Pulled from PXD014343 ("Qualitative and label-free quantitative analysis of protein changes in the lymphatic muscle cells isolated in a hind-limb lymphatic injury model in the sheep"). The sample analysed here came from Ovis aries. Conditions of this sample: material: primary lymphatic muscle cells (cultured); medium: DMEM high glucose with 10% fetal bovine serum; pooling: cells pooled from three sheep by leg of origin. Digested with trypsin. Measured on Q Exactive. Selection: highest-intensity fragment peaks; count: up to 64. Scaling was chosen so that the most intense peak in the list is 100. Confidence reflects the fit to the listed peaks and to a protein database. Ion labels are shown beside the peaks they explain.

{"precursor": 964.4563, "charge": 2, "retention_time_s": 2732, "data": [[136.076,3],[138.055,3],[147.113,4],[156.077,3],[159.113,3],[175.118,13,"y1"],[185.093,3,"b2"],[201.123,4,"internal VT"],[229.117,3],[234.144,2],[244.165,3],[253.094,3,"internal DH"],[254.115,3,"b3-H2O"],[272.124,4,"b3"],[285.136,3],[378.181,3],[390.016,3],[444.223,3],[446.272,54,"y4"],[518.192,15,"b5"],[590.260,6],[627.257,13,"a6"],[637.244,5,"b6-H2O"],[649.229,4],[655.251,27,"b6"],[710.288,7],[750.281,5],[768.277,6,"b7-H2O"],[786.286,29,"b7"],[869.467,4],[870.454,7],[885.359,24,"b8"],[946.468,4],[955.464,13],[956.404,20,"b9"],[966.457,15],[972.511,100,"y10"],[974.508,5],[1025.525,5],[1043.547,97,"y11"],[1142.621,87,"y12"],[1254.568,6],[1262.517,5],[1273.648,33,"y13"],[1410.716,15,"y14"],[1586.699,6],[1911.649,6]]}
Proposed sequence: PSSMDHMVAPVTGGDTGIR
Probability correct: 0.99
PTMs: none
Chemical formula: C79H130N24O28S2
Theoretical neutral mass: 1926.8928 Da
Mass error: +2.7 ppm
Matched intensity: 80%
Backbone bonds with an ion: 9 of 18
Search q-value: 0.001
Order taken from the database: P1-S2, M4-D5, P10-D15, T16-I18